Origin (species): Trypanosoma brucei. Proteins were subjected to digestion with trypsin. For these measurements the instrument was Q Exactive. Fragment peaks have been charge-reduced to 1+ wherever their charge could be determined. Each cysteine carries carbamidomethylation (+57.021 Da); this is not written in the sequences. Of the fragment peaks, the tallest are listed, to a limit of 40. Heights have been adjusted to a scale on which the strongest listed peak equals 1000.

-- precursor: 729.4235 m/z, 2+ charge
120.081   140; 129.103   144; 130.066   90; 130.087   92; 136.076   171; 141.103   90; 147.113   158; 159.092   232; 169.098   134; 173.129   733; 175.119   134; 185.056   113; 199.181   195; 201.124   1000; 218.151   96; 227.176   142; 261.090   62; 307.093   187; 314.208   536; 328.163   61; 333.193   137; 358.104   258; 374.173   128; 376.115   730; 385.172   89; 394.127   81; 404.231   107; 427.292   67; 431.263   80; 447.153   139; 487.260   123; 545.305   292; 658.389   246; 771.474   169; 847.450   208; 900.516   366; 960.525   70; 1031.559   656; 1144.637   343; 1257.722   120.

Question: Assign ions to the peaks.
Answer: [(147.113, "y1 +K"), (218.151, "y2 +A"), (431.263, "y4 +NV"), (545.305, "y5 +N"), (658.389, "y6 +I"), (771.474, "y7 +L"), (900.516, "y8 +E"), (1031.559, "y9 +M"), (1144.637, "y10 +I"), (1257.722, "y11 +I"), (201.124, "b2 +TV"), (314.208, "b3 +I"), (427.292, "b4 +I"), (129.103, "y1-H2O"), (130.087, "y1-NH3"), (173.129, "a2"), (199.181, "internal II-CO"), (227.176, "internal II"), (261.090, "internal ME"), (328.163, "internal NNV"), (374.173, "internal IME"), (487.260, "internal IIME")]

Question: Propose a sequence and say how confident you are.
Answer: TVIIMELINNVAK
Estimated confidence: firm

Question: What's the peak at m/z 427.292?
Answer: The ion at m/z 427.292 is b4, corresponding to the first 4 residues (TVII), charge 1+.

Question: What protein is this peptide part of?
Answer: ATP synthase subunit beta, mitochondrial (Tb427.03.1380, Q9GPE9), residues 190 to 202.